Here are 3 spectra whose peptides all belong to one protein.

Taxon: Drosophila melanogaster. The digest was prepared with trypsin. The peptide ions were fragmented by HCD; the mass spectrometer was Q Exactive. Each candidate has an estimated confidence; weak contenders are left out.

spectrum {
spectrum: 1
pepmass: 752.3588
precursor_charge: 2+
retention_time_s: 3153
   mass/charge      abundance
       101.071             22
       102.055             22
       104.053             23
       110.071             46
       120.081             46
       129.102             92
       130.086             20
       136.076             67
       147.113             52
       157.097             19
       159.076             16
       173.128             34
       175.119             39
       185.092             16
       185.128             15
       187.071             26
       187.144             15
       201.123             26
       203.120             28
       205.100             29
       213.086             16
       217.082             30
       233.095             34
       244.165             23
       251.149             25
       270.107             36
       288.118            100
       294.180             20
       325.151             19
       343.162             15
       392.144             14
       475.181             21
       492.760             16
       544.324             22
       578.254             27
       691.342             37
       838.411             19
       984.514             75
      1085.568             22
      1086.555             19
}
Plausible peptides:
  ADTMTPDEVHLFK	0.99
Assigned peaks: 102.055 immonium E, 104.053 immonium M, 110.071 immonium H, 120.081 immonium F, 129.102 y1-H2O, 130.086 y1-NH3, 147.113 y1, 159.076 a2, 185.092 PD-CO internal, 187.071 b2, 205.100 TM-CO internal, 213.086 PD internal, 217.082 DT internal, 233.095 TM internal, 251.149 HL internal, 270.107 b3-H2O, 288.118 b3, 294.180 y2, 492.760 y8^2, 544.324 y4, 578.254 PDEVH internal, 691.342 PDEVHL internal, 984.514 y8, 1085.568 y9

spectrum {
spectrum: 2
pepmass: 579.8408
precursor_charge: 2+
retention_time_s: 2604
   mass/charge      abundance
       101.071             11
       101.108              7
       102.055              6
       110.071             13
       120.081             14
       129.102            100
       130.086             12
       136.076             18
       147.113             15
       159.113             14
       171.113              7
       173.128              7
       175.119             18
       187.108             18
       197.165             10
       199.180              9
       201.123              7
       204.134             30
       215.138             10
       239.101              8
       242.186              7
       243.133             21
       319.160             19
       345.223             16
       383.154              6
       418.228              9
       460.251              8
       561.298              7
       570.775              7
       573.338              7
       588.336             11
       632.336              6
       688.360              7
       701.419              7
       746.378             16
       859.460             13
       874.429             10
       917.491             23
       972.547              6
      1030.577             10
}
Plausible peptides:
  KLSELGLVDGK	0.99
Assigned peaks: 101.108 a1, 102.055 immonium E, 129.102 y1-H2O, 130.086 y1-NH3, 147.113 y1, 187.108 y2-NH3, 204.134 y2, 242.186 b2, 319.160 y3, 418.228 y4, 588.336 y6, 701.419 y7, 917.491 y9, 1030.577 y10

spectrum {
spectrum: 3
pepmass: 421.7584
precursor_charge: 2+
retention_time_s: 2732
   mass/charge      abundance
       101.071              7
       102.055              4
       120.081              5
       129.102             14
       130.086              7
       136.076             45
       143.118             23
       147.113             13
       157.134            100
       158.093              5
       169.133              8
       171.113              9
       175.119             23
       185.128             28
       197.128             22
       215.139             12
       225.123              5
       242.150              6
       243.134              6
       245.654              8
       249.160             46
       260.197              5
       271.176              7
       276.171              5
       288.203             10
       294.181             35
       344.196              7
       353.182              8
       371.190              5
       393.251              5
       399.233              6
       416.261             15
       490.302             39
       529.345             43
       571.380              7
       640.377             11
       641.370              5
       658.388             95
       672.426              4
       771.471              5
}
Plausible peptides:
  ALELQIR	0.99
Assigned peaks: 101.071 immonium Q, 102.055 immonium E, 157.134 a2, 158.093 y1-NH3, 175.119 y1, 185.128 b2, 215.139 LE-CO internal, 225.123 LE-H2O internal, 242.150 LQ internal, 243.134 LE internal, 271.176 y2-NH3, 288.203 y2, 353.182 ELQ-H2O internal, 371.190 ELQ internal, 399.233 y3-NH3, 416.261 y3, 529.345 y4, 640.377 y5-H2O, 658.388 y5, 771.471 y6

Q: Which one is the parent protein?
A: Protein peanut (pnut, P40797).

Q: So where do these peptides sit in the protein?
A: ADTMTPDEVHLFK (289-301), KLSELGLVDGK (408-418), ALELQIR (480-486).

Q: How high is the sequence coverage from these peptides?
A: 31 out of 539 residues (6%).